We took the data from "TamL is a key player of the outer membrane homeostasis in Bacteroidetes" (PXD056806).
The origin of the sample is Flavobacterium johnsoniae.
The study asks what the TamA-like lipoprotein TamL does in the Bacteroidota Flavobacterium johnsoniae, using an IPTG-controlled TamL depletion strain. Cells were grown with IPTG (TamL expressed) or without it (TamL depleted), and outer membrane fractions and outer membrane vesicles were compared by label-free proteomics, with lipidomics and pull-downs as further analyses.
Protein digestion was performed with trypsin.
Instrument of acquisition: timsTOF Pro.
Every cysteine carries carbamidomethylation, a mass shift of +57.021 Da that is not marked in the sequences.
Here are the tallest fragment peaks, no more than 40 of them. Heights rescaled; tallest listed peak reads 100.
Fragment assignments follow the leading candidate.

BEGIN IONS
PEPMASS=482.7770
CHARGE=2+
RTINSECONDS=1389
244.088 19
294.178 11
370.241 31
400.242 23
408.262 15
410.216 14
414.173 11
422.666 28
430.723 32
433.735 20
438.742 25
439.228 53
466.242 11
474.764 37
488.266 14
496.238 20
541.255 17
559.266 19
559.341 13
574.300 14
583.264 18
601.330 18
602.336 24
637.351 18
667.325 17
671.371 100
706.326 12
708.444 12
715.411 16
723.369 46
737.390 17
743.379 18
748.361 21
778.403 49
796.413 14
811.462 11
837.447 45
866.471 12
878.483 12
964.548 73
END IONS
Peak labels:
y2	294.178
b3	370.241
y7-NH3^2+	410.216
y4	496.238
b6	671.371
y6-NH3	706.326
y6	723.369
precursor	964.548
Rank 1: KIQVSDFK - 95%
Modified residues: none; Formula: C44H73N11O13; Theoretical neutral mass: 963.5389 Da; Precursor mass error: +0.5 ppm; Share of listed intensity explained: 31%; Cleavages seen: 4 of 7; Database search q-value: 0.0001; Stretches of unproven order: K1-I2, S5-D6, F7-K8